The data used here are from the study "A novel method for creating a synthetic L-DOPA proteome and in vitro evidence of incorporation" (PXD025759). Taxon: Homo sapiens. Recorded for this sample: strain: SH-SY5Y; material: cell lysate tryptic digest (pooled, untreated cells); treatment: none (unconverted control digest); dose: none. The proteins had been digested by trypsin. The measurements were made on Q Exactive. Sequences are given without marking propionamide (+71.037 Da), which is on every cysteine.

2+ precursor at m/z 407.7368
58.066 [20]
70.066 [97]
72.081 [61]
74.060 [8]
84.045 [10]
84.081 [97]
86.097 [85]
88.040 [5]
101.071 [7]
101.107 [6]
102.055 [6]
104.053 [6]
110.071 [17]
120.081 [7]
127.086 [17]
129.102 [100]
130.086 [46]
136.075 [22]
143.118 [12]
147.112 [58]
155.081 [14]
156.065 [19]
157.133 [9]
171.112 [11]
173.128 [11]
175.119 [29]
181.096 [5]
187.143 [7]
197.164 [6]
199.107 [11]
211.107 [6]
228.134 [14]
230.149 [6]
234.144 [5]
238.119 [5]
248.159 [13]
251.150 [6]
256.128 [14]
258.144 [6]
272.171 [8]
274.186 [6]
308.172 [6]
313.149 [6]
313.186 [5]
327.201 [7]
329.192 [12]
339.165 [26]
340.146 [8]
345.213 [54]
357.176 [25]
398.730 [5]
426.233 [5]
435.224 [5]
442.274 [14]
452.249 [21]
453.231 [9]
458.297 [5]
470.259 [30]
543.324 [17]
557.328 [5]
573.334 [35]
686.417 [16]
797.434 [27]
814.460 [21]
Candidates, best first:
1) DLQITPK (prob. 0.25)
2) DLQIPTK (prob. 0.25)
3) another sequence or form (prob. 0.50)
The order of two neighbouring residues is in doubt.
Peak assignments (first sequence): 147.11 y1, 345.21 y3, 458.30 y4, 357.18 b3, 470.26 b4, 129.10 y1-H2O, 130.09 y1-NH3, 327.20 y3-H2O, 211.11 b2-H2O, 339.17 b3-H2O, 340.15 b3-NH3, 452.25 b4-H2O, 453.23 b4-NH3, 88.04 a1, 398.73 p-H2O++, 814.46 p, 70.07 Imm-P, 74.06 Imm-T, 84.05 Imm-Q-NH3, 84.08 Imm-K-NH3, 86.10 Imm-L/I, 101.07 Imm-Q, 101.11 Imm-K